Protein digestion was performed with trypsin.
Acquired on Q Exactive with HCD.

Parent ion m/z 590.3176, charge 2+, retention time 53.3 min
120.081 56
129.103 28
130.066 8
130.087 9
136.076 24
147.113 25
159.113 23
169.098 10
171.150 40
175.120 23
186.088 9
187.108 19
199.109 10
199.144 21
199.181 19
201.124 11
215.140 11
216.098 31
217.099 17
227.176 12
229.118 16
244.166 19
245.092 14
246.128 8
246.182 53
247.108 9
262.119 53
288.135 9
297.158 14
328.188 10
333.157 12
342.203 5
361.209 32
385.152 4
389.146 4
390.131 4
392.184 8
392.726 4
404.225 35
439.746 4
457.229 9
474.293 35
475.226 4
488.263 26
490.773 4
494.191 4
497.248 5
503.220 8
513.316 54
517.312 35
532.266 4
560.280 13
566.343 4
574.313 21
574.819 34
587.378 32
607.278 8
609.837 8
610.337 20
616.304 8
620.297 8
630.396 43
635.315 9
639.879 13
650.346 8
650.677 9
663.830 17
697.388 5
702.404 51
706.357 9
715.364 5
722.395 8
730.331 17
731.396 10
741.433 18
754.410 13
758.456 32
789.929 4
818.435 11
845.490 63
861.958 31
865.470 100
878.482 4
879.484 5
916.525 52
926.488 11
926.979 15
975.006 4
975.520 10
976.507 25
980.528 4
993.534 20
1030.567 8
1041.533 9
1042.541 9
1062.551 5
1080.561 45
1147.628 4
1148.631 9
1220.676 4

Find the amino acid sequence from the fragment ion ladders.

Since the precursor at m/z 590.3176 has charge 2+, its neutral mass is 1178.621 Da.

y series, read from the C-terminus, starting from water plus a proton (19.018):
y1 147.113: +128.095 = K
y2 246.182: +99.069 = V
y3 361.209: +115.027 = D
y4 474.293: +113.084 = L/I
y5 587.378: +113.085 = L/I
y6 702.404: +115.026 = D
y7 865.470: +163.066 = Y
y8 993.534: +128.064 = Q
y9 1080.561: +87.027 = S
From the last y ion to the whole peptide (MH+): 99.07 = V

The matching peptide is VSQYDIIDVK; 1178.618 Da is its calculated mass. The ladders do not distinguish L from I.

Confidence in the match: high
Fragment annotation: {"y1-18": 129.103, "y1-17": 130.087, "Imm-Y": 136.076, "y1": 147.113, "a2": 159.113, "b2-18": 169.098, "b2": 187.108, "y2": 246.182, "b3-18": 297.158, "IDV internal": 328.188, "DII internal": 342.203, "y3": 361.209, "YDI internal": 392.184, "DIID internal": 457.229, "y4": 474.293, "y8-18^2": 488.263, "SQYD internal": 494.191, "y9-17^2": 532.266, "y5": 587.378, "y6": 702.404, "y7": 865.470, "y8-18": 975.520, "y8-17": 976.507, "y8": 993.534, "y9-18": 1062.551, "y9": 1080.561}